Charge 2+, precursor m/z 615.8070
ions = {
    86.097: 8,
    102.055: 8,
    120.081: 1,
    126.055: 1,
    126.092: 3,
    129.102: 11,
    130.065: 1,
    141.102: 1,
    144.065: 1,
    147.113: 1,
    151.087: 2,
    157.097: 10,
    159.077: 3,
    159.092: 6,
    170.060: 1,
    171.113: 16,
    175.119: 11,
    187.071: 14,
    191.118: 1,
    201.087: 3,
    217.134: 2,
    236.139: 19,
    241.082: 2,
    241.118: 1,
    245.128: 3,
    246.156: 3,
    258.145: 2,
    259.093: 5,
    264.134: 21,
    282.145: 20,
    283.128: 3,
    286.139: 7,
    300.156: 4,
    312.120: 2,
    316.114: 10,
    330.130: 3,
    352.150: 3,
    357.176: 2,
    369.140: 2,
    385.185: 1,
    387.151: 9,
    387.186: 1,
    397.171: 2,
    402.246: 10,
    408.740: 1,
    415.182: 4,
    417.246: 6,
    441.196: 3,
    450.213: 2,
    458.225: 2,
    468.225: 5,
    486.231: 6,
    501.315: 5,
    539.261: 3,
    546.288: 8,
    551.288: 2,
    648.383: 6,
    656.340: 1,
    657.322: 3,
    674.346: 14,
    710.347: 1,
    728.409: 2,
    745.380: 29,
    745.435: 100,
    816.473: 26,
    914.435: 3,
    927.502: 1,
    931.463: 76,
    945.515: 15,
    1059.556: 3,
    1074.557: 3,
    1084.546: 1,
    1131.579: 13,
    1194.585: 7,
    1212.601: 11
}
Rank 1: [+42.0106]-EKWAQELER (more likely than not); or EK[+42.0106]WAQELER (less likely)
From protein: Uncharacterized protein (NVIE_004540, A0A060HGB8) | Organism: Nitrososphaera viennensis | Observed mass: 1229.599 Da
Fragment matches (best match):
931.46	y7
745.38	y6
282.15	b2-H2O
674.35	y5
175.12	y1
86.10	Imm-L/I
546.29	y4
102.06	Imm-E
417.25	y3
159.09	Imm-W
486.23	b3
468.23	b3-H2O
300.16	b2
657.32	y5-NH3
914.44	y7-NH3
1059.56	y8
283.13	b2-NH3
539.26	b4-H2O
144.07	a1
656.34	y5-H2O

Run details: The sample was obtained from Nitrososphaera viennensis EN76. Recorded for this sample: strain: EN76; material: membrane fraction; medium: freshwater medium with ammonium chloride and pyruvate; setting: continuous bioreactor culture; extract: n-dodecyl-beta-D-maltoside solubilised membrane proteins, gel bands. Protease: trypsin. Run on Q Exactive HF. The software merged each recognised isotope cluster into one peak at charge 1.